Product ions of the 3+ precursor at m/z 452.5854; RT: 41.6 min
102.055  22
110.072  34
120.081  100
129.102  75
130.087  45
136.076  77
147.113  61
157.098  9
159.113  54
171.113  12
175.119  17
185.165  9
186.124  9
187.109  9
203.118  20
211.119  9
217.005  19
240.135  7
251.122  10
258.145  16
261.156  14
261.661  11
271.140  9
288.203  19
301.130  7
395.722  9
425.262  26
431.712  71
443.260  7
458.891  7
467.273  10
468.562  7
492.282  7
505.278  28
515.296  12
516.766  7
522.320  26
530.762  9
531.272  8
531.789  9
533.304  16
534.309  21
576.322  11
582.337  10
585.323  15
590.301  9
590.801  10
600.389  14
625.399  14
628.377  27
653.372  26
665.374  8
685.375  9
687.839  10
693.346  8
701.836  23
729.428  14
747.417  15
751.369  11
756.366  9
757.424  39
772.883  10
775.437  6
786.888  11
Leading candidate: SVARPAAPTPFNK 99%
Formula: C61H98N18O17; Precursor mass error: -1.0 ppm; Explained intensity: 37%; Cleavages seen: 7 of 12; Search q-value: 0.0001; Taxon: Mus musculus; Measured neutral mass: 1354.734 Da
Annotation:
  120.081 Imm-F
  129.102 y1-H2O
  147.113 y1
  159.113 a2
  130.087 y1-NH3
  505.278 y4
  653.372 b7
  258.145 b3
  585.323 y11 2+
  261.156 y2
  576.322 y11-H2O 2+
  582.337 b6
  187.109 b2
  240.135 b3-H2O

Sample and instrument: The sample comes from Mus musculus. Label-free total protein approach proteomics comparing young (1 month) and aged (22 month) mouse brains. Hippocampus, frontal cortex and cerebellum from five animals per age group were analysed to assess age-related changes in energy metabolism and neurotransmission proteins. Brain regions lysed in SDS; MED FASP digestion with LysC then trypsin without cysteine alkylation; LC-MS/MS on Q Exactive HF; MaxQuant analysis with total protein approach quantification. Experimental condition: strain: C57BL/10J; extract: SDS lysate, MED FASP LysC and trypsin digest. The peptides come from proteins digested with trypsin. Spectra from Q Exactive HF, fragmentation method HCD.